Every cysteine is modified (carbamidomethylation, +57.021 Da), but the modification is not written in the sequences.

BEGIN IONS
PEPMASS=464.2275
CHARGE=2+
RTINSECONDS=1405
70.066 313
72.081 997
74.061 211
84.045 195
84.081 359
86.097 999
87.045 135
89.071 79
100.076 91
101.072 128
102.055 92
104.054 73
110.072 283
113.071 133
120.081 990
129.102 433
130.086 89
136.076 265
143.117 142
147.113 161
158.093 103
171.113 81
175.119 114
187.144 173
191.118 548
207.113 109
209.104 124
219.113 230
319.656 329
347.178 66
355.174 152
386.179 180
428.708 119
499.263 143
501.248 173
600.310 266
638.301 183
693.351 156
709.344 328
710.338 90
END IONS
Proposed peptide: no reliable match
Observed mass: 926.440 Da

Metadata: Species listed for the study: Anaerostipes caccae and Pseudoramibacter alactolyticus. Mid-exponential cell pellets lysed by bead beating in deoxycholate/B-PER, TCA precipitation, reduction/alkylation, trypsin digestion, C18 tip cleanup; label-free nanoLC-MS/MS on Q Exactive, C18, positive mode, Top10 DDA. Cleaved with trypsin. Peptides were fragmented with HCD and the spectra were recorded on Q Exactive.